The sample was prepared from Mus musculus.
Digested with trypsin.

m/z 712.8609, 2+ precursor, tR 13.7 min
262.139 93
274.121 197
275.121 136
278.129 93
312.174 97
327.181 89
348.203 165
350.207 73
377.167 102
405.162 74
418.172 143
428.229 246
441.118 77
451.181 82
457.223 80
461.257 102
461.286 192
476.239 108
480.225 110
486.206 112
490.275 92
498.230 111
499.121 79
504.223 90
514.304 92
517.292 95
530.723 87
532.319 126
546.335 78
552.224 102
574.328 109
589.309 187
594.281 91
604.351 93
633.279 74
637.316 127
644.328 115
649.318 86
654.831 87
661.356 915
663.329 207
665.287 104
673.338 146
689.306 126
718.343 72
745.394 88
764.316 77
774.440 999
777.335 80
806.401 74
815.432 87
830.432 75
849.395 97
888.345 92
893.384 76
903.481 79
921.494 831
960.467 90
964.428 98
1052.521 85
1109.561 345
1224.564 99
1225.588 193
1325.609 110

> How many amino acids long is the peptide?
Peptide length = 13 residues.

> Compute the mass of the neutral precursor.
M = (m/z − 1.00728) × 2 = 1423.707 Da.

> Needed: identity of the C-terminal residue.
K, lysine.

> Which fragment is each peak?
y5 at 532.32; y6 at 661.36; y7 at 774.44; y8 at 921.49; y8(2+) at 461.26; y10 at 1109.56; y12(2+) at 663.33; b9 at 964.43; y5-18 at 514.30; y6-17 at 644.33; y8-18 at 903.48; b5-18 at 486.21; b6-18 at 633.28

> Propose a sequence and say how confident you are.
VTDGMFLEALNSK
Match confidence: 99%